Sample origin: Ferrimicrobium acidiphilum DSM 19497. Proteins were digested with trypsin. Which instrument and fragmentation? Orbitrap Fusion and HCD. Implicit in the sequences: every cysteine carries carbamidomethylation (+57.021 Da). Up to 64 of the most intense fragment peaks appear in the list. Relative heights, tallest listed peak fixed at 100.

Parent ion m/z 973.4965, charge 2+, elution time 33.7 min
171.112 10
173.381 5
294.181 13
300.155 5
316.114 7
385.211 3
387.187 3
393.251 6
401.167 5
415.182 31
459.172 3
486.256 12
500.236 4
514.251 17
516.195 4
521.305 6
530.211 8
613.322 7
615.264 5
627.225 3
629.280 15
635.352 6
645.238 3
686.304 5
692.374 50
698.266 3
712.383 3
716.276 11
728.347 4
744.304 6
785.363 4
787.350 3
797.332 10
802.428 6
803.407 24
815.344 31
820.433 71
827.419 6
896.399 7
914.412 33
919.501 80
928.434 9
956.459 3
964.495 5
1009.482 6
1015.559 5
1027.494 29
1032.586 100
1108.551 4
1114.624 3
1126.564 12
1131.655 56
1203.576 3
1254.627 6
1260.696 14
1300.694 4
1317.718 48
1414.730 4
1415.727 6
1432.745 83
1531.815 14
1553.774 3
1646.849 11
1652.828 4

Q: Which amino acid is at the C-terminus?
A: It is lysine (K).

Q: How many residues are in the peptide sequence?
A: 18 residues in total.

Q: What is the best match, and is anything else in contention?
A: {"VAEDVDGEVLVQGNQVFK": "almost certain, 99%"}

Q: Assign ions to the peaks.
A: b2 at 171.112, y2 at 294.181, b3 at 300.155, internal AED at 316.114, a4 at 387.187, y3 at 393.251, internal VDGE at 401.167, b4 at 415.182, internal EDVD at 459.172, a5 at 486.256, b5 at 514.251, y4 at 521.305, b6 at 629.280, y5 at 635.352, b7 at 686.304, y6 at 692.374, a8 at 787.350, b8-H2O at 797.332, y7-NH3 at 803.407, b8 at 815.344, y7 at 820.433, b9-H2O at 896.399, b9 at 914.412, y8 at 919.501, parent-H2O^2 at 964.495, b10-H2O at 1009.482, y9-NH3 at 1015.559, b10 at 1027.494, y9 at 1032.586, b11-H2O at 1108.551, y10-NH3 at 1114.624, b11 at 1126.564, y10 at 1131.655, b12 at 1254.627, y11 at 1260.696, y12-NH3 at 1300.694, y12 at 1317.718, y13-H2O at 1414.730, y13-NH3 at 1415.727, y13 at 1432.745, y14 at 1531.815, y15 at 1646.849, b16 at 1652.828